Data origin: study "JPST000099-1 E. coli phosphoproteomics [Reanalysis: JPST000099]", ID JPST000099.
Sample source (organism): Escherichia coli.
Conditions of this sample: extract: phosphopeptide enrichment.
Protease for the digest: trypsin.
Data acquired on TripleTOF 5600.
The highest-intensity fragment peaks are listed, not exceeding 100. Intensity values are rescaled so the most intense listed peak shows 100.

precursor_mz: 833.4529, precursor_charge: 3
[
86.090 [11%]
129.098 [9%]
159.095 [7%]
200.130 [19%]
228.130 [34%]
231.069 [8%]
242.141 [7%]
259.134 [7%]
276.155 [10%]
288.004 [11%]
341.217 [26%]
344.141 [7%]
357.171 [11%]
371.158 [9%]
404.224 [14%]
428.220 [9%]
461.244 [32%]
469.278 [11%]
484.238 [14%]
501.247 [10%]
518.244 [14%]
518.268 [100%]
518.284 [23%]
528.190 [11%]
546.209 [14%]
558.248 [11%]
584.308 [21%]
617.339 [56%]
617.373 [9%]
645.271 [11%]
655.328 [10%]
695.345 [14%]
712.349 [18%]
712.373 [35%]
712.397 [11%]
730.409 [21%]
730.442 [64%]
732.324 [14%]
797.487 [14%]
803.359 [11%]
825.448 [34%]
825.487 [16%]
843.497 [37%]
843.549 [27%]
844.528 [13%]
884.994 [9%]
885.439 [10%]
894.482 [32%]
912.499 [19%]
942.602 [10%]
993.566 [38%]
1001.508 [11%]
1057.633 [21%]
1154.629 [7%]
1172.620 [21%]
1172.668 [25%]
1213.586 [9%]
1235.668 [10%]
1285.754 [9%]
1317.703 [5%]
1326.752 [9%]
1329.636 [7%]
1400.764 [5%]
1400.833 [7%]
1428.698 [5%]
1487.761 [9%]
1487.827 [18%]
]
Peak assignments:
* 404.22 = y3 +QTR
* 461.24 = y4 +G
* 518.27 = y5 +G
* 617.34 = y6 +V
* 730.41 = y7 +L
* 843.50 = y8 +I
* 1172.62 = y11 +DDV
* 1400.76 = y13 +DI
* 1487.76 = y14 +S
* 341.22 = b3 +(+57.02)-VAL
* 469.28 = b4 +Q
* 584.31 = b5 +D
* 712.37 = b7 +AG
* 825.45 = b8 +L
* 1213.59 = b12
* 501.25 = y5-NH3
* 712.40 = y7-H2O
* 825.49 = y8-H2O
* 1154.63 = y11-H2O
* 695.35 = b7-NH3
* 894.48 = b9-H2O
Assignment: (+57.02)-VALQDAGLSVSDIDDVILVGGQTR, probability 75%; or anything else, probability 25%
Neutral mass: 2497.337 Da